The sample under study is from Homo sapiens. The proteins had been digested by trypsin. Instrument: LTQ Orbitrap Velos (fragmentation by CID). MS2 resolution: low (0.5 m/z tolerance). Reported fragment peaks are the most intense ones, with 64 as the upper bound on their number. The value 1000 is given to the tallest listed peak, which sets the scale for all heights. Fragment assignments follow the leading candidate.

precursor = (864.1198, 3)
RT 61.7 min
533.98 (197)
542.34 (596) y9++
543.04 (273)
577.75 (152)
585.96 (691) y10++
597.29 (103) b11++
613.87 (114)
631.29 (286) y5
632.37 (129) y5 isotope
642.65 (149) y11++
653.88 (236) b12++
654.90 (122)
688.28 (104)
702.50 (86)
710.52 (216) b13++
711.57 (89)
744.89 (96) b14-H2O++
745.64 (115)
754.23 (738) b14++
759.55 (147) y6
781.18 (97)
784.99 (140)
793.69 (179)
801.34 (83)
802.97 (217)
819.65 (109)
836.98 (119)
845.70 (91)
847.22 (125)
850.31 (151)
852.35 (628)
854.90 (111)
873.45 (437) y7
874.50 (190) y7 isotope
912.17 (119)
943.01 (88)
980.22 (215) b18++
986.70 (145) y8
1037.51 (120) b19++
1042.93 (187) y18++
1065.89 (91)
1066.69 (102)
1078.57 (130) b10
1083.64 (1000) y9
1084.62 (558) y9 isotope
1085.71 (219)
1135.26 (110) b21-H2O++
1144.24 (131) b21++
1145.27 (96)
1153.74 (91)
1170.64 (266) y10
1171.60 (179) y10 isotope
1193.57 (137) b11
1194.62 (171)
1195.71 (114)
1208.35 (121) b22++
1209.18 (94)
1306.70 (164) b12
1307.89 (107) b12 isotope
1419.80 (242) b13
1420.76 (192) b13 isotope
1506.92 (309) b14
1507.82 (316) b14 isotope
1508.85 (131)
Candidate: ALSYASLDKEDLLSPINQNTLQR isolated at M+1
Probability correct: 75%
Precursor neutral mass: 2589.338 Da (M+1 peak)